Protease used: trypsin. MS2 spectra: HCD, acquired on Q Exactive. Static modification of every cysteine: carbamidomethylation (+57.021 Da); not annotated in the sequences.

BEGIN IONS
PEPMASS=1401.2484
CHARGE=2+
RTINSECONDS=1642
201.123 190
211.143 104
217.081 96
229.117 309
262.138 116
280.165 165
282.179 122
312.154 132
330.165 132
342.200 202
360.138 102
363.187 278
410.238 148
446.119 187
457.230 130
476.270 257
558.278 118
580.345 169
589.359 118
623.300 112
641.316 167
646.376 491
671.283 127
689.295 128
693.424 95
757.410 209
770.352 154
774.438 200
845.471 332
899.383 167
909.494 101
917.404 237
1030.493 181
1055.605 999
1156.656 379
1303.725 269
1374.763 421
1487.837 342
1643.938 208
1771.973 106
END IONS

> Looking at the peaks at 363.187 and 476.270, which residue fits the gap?
With a residue mass of 113.084, leucine or isoleucine (L/I) matches the gap of 113.083.

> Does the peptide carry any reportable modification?
No.

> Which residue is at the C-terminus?
It is lysine (K).

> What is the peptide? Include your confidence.
  DLLDTTEELGAGVIAFTPLAQGLLTDK 0.99

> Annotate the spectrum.
| m/z | ion |
|---|---|
| 201.123 | a2 |
| 211.143 | int(PL) |
| 217.081 | int(DT) |
| 229.117 | b2 |
| 262.138 | y2 |
| 282.179 | int(PLA) |
| 312.154 | int(LDT-H2O) |
| 330.165 | int(LDT) |
| 342.200 | b3 |
| 360.138 | int(TEE) |
| 363.187 | y3 |
| 410.238 | int(PLAQ) |
| 457.230 | b4 |
| 476.270 | y4 |
| 558.278 | b5 |
| 580.345 | int(PLAQGL) |
| 589.359 | y5 |
| 641.316 | b6-H2O |
| 646.376 | y6 |
| 757.410 | y7-NH3 |
| 770.352 | b7-H2O |
| 774.438 | y7 |
| 845.471 | y8 |
| 899.383 | b8-H2O |
| 917.404 | b8 |
| 1030.493 | b9 |
| 1055.605 | y10 |
| 1156.656 | y11 |
| 1303.725 | y12 |
| 1374.763 | y13 |
| 1487.837 | y14 |
| 1643.938 | y16 |
| 1771.973 | y18 |

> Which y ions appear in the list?
y2, y3, y4, y5, y6, y7, y8, y10, y11, y12, y13, y14, y16 and y18.